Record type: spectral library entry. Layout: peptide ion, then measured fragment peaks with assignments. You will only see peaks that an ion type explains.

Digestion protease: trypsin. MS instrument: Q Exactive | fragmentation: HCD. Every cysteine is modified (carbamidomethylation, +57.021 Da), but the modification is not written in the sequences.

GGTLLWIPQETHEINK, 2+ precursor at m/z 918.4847
129.102;3 <y1-H2O>
147.112;2 <y1>
159.091;3 <imm W>
183.149;2 <int IP-CO>
198.087;3 <b3-H2O>
211.144;2 <int IP>
216.098;7 <b3>
227.175;2 <int LL>
261.155;4 <y2>
272.176;4 <int LW-CO>
300.170;6 <int LW>
301.188;5 <a4>
311.171;11 <b4-H2O>
329.181;14 <b4>
374.242;2 <y3>
413.254;4 <int LLW>
424.256;10 <b5-H2O>
503.283;2 <y4>
548.275;7 <y9^2>
593.266;2 <int PQETH>
600.350;8 <a6>
610.334;17 <b6-H2O>
628.344;19 <b6>
640.339;5 <y5>
697.856;2 <y11^2>
713.434;5 <a7>
722.309;8 <int PQETHE>
723.420;9 <b7-H2O>
741.431;11 <b7>
754.396;2 <y12^2>
870.427;3 <y7>
1077.530;5 <y9-H2O>
1078.523;7 <y9-NH3>
1095.541;100 <y9>
1191.600;2 <y10-NH3>
1208.624;25 <y10>
1394.705;20 <y11>
1507.785;5 <y12>
Match probability: 0.99